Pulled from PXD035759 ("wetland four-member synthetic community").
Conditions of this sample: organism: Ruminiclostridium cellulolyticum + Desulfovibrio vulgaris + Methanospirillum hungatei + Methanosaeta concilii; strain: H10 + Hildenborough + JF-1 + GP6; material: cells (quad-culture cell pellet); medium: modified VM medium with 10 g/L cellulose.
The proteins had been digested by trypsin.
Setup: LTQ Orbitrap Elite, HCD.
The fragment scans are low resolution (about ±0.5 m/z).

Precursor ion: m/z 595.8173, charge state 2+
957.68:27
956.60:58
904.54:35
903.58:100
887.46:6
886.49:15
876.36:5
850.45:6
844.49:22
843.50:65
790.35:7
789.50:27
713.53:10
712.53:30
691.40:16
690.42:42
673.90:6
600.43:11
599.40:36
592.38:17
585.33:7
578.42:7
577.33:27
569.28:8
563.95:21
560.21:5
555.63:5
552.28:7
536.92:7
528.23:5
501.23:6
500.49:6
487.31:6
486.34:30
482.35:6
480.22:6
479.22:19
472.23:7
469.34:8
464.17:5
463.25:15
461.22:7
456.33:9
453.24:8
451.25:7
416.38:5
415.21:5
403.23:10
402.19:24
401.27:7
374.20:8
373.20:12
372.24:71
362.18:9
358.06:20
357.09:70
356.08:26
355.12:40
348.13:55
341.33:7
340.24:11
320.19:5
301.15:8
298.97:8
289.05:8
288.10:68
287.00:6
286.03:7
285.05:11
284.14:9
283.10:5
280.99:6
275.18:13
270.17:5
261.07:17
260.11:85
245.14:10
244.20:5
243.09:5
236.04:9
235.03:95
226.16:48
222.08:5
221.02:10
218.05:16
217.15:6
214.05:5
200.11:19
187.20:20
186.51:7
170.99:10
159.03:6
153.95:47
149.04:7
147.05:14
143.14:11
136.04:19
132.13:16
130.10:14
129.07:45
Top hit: SM[Oxidation]IMILNPKQ (prob. 0.99)
Monoisotopic mass: 1189.6199 Da
Precursor error: +0.1 ppm
Bond coverage: 8 of 9
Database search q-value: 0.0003
Taxon: Ruminiclostridium cellulolyticum
Observed mass: 1189.620 Da
Interpreted peaks:
129.07 y1-H2O
147.05 y1
217.15 b2-H2O
235.03 b2
275.18 y2
320.19 a3
348.13 b3
357.09 y6++
372.24 y3
373.20 y3 iso1
451.25 a4
461.22 b4-H2O
479.22 b4
480.22 b4 iso1
486.34 y4
487.31 y4 iso1
592.38 b5
599.40 y5
600.43 y5 iso1
712.53 y6
713.53 y6 iso1
843.50 y7
844.49 y7 iso1
956.60 y8
957.68 y8 iso1